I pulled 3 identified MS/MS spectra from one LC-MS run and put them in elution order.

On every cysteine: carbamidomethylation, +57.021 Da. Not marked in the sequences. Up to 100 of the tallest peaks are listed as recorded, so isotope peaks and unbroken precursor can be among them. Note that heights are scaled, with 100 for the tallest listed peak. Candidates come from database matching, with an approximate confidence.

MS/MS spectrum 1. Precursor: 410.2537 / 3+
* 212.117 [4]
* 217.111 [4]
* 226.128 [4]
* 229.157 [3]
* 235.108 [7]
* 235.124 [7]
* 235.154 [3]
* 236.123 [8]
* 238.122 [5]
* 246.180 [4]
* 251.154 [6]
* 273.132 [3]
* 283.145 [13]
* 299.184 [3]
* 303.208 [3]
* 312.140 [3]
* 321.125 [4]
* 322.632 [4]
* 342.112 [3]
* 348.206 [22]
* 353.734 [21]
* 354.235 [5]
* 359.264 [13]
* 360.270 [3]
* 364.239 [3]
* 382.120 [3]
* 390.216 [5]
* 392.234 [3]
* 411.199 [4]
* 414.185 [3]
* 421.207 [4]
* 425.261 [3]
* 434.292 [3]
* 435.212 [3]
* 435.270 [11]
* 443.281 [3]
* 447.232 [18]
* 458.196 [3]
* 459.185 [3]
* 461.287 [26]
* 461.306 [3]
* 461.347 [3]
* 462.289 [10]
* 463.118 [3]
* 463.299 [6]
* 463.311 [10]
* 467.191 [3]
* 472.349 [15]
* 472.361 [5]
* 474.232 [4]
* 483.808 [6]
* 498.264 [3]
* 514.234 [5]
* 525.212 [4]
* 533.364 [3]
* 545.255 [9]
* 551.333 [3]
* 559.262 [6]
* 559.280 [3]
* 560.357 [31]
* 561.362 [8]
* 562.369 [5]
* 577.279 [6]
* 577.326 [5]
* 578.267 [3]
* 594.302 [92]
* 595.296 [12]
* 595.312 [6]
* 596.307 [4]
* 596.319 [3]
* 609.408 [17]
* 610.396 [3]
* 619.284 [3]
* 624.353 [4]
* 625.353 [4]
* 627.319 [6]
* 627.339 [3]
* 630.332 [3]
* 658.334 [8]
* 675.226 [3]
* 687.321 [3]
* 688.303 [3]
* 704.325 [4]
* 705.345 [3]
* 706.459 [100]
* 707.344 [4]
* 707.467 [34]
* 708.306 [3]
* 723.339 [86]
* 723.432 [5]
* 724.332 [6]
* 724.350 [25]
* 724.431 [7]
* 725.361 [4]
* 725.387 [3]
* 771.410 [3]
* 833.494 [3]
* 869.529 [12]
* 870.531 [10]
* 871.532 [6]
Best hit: LVFYPHILVK, 0.99
Cleavages seen: 6 of 9; Residues the ladder does not order: L1-F3, V9-K10
Fragment assignments: 229.16 (y2-NH3); 246.18 (y2); 353.73 (y6++); 354.24 (y6++ isotope); 359.26 (y3); 360.27 (y3 isotope); 435.27 (y7++); 461.29 (int PHIL); 462.29 (int PHIL isotope); 472.35 (y4); 560.36 (int PHILV); 561.36 (int PHILV isotope); 562.37 (int PHILV 2nd isotope); 609.41 (y5); 706.46 (y6); 707.47 (y6 isotope); 869.53 (y7); 870.53 (y7 isotope); 871.53 (y7 2nd isotope)

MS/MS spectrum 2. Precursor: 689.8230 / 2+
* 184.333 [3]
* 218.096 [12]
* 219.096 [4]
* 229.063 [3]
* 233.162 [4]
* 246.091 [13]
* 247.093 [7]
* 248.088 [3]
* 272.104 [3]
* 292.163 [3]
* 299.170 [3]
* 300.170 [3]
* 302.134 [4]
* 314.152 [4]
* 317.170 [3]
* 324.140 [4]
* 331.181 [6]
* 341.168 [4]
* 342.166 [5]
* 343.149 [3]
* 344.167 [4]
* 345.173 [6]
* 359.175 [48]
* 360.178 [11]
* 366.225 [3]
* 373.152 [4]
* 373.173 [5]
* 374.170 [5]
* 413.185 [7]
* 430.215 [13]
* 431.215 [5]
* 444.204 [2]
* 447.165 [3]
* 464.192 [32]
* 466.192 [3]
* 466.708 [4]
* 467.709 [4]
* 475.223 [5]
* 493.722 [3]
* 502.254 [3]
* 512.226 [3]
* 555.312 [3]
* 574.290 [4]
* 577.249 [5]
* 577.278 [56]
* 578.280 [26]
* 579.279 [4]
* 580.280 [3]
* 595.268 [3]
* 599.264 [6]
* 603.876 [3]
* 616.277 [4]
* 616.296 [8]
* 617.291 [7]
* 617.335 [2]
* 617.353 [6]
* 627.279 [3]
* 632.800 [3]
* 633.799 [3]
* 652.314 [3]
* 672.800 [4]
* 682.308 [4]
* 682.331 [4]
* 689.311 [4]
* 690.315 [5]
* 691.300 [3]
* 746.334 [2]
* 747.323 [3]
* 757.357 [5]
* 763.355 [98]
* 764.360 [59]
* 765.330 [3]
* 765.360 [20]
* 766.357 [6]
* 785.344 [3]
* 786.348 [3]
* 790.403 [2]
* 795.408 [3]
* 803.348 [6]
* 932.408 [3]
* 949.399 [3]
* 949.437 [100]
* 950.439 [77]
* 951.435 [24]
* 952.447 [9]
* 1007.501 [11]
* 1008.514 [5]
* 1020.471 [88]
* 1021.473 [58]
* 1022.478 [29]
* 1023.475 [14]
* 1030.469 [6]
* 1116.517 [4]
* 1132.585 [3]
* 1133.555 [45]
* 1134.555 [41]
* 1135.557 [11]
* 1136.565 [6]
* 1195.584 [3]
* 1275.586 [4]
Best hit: NMLAWWLCER, 0.99
Cleavages seen: 7 of 9; Residues the ladder does not order: C8-R10
Fragment assignments: 218.10 (a2); 229.06 (b2-NH3); 246.09 (b2); 300.17 (int WL); 331.18 (a3); 341.17 (b3-H2O); 359.18 (b3); 360.18 (b3 isotope); 373.17 (y5-H2O++); 413.19 (b4-NH3); 430.22 (b4); 431.22 (b4 isotope); 444.20 (int AWW); 447.17 (y3-NH3); 464.19 (y3); 466.71 (y6-NH3++); 475.22 (y6++); 577.28 (y4); 578.28 (y4 isotope); 579.28 (y4 2nd isotope); 580.28 (y4 3rd isotope); 599.26 (b5-NH3); 616.30 (b5); 632.80 (y9++); 746.33 (y5-NH3); 763.36 (y5); 764.36 (y5 isotope); 765.36 (y5 2nd isotope); 766.36 (y5 3rd isotope); 785.34 (b6-NH3); 932.41 (y6-NH3); 949.44 (y6); 950.44 (y6 isotope); 951.44 (y6 2nd isotope); 1020.47 (y7); 1021.47 (y7 isotope); 1022.48 (y7 2nd isotope); 1023.48 (y7 3rd isotope); 1116.52 (y8-NH3); 1133.56 (y8); 1134.56 (y8 isotope); 1135.56 (y8 2nd isotope); 1136.57 (y8 3rd isotope)

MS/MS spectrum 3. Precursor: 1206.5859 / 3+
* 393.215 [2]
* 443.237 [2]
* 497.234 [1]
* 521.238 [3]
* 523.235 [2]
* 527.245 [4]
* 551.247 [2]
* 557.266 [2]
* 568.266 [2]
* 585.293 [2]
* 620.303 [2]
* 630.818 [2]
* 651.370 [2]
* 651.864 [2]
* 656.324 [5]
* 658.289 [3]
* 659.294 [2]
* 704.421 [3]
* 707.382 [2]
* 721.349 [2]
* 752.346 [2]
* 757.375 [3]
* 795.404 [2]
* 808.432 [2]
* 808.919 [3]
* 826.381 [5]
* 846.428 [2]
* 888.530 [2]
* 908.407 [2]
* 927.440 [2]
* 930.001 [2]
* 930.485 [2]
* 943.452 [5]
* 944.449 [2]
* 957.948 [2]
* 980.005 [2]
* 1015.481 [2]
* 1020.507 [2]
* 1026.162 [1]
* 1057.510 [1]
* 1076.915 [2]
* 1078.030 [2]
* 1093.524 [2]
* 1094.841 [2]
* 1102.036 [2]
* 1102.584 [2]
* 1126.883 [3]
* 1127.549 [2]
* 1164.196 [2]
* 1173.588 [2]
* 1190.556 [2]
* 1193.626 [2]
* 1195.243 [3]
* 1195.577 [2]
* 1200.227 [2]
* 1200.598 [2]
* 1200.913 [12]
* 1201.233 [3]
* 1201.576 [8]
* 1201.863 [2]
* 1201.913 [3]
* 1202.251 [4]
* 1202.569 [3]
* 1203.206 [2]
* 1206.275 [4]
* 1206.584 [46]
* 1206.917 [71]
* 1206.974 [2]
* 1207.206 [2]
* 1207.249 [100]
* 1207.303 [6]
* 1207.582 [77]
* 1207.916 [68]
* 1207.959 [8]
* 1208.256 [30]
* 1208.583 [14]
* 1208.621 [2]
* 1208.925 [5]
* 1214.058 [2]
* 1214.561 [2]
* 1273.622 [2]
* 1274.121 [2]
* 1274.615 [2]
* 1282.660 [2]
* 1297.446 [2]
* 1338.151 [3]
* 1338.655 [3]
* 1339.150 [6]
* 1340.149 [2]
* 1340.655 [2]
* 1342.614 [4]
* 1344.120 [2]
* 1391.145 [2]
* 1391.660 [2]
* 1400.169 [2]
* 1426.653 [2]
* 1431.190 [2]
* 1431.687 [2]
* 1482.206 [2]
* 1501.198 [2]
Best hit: ELVNEATWECSGNGITLQAMDSSHVALVSLVMR, 0.90
Cleavages seen: 10 of 32; Residues the ladder does not order: E1-E5, S11-Q18, A19-M20, D21-V25, A26-L27, V28-R33
Fragment assignments: 568.27 (b5-NH3); 585.29 (b5); 656.32 (b6); 704.42 (y6); 707.38 (y13++); 757.38 (b7); 808.43 (y15++); 888.53 (y8); 943.45 (b8); 944.45 (b8 isotope); 1193.63 (y23++); 1200.60 (parent-H2O+++); 1200.91 (parent-NH3+++); 1206.58 (parent+++); 1206.92 (parent+++ isotope); 1207.25 (parent+++ 2nd isotope); 1207.58 (parent+++ 3rd isotope); 1273.62 (y24++); 1274.12 (y24++ isotope); 1274.62 (y24++ 2nd isotope); 1338.15 (y25++); 1338.66 (y25++ isotope); 1339.15 (y25++ 2nd isotope); 1431.19 (y26++); 1431.69 (y26++ isotope)

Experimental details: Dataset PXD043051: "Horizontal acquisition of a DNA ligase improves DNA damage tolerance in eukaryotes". The material is from Adineta vaga. Recorded for this sample: material: whole animal soluble protein extract. Protease used: trypsin. The mass spectrometer was timsTOF Pro.